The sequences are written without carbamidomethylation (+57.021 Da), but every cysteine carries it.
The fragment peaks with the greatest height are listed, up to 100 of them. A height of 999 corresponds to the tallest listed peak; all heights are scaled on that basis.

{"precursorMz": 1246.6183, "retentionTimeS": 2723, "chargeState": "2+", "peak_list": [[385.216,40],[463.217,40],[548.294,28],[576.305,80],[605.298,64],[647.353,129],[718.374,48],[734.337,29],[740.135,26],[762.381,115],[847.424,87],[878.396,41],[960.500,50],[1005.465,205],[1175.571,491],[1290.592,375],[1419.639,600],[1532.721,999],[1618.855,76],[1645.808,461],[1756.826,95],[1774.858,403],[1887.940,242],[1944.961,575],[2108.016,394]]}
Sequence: AAEIYGLEILEDGIQDDASNVTR
How sure: 99%
Chemical formula: C106H170N28O41
Theoretical neutral mass: 2491.2078 Da
Precursor error: +5.7 ppm
Explained intensity: 96%
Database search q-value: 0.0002
Measured neutral mass: 2491.222 Da
Fragment matches:
y14	1532.721
y13	1419.639
y18	1944.961
y11	1175.571
y15	1645.808
y16	1774.858
y19	2108.016
y12	1290.592
y17	1887.940
y9	1005.465
y6	647.353
y7	762.381
y16-18	1756.826
b8	847.424
y5	576.305
b6	605.298
b9	960.500
b7	718.374
b4	385.216

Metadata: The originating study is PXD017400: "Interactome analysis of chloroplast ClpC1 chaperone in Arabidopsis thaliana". Sample: Arabidopsis thaliana. In vivo substrate trapping of the chloroplast chaperone CLPC1 in Arabidopsis thaliana. Rosette leaf extracts from plants expressing STREPII-tagged CLPC1 wild type or a Walker B trap mutant were affinity purified and analysed by gel-slice LC-MS/MS to find enriched interactors. Sample conditions: material: rosette leaf, StrepTactin affinity eluate. The sample was digested using trypsin. The mass spectrometer was Q Exactive.